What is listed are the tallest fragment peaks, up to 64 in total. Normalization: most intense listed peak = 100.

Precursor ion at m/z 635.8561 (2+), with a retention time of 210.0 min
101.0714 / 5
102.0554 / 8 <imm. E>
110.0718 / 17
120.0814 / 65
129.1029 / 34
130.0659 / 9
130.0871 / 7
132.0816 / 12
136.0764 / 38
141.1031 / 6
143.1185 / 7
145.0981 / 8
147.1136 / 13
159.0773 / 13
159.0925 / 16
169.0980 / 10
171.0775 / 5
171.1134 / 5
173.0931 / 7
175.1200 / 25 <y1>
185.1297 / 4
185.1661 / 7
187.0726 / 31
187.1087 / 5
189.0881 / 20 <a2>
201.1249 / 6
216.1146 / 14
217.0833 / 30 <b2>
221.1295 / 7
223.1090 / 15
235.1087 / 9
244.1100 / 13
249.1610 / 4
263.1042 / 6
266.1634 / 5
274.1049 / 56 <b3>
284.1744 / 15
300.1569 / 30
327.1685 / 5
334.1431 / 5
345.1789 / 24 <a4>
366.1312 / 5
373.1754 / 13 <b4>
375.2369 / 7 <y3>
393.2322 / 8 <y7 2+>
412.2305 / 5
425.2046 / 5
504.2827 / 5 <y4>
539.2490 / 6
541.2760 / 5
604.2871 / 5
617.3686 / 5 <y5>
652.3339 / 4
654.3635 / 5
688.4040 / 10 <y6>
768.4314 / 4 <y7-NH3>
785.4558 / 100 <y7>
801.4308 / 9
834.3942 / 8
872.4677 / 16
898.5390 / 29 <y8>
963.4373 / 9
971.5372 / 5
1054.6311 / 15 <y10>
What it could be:
1. SEGVLPAIESLR - confident
Modifications: none
Elemental formula: C55H95N15O19
Theoretical neutral mass: 1269.6929 Da
Mass error: +3.8 ppm
Explained intensity: 40%
Bonds covered: 9 of 11

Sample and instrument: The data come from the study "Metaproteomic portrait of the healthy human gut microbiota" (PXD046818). Sample conditions: organism: human gut metagenome; material: feces; clinical group: healthy. Cleavage enzyme: trypsin. The mass spectrometer used was orbitrap, with HCD as the fragmentation method.